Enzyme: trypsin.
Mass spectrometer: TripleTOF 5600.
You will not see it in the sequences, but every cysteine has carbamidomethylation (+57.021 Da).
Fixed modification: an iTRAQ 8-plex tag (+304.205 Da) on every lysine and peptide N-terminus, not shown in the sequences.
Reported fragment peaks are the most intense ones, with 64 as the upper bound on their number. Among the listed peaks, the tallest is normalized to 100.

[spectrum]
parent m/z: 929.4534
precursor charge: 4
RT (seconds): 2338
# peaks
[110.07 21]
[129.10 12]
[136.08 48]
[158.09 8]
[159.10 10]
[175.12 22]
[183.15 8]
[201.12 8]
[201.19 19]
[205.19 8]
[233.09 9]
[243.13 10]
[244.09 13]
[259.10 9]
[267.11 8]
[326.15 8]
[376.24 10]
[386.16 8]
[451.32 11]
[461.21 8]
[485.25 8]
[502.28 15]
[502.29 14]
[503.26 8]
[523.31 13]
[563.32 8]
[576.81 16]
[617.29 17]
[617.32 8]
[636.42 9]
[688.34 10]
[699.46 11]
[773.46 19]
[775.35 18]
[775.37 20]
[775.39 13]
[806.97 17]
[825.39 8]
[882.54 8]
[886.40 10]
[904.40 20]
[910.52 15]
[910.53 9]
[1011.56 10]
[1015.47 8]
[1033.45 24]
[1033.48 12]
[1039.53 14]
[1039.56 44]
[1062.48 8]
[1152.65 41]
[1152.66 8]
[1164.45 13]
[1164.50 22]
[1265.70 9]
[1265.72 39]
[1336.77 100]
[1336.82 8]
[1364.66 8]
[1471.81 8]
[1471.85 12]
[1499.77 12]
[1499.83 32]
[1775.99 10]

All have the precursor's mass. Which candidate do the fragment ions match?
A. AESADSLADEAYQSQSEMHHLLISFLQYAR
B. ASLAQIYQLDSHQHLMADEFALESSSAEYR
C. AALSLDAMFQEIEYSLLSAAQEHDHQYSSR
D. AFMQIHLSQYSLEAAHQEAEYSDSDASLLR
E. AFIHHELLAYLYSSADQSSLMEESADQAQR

E, sequence AFIHHELLAYLYSSADQSSLMEESADQAQR. Count of matched b and y ions: 3 for A, 2 for B, 2 for C, 3 for D and 19 for E.

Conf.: almost certain
Fragment assignments:
110.07: imm(H)
136.08: imm(Y)
158.09: y1-NH3
175.12: y1
201.12: int SL
243.13: int EL
244.09: int DQ
376.24: b1
461.21: int SLME
485.25: y4-NH3
502.28: y4
523.31: b2
617.29: y5
688.34: y6
773.46: b4
775.37: y7
806.97: b11^2
886.40: y8-H2O
904.40: y8
910.52: b5
1033.45: y9
1039.56: b6
1152.65: b7
1164.50: y10
1265.72: b8
1336.77: b9
1499.83: b10
1775.99: b12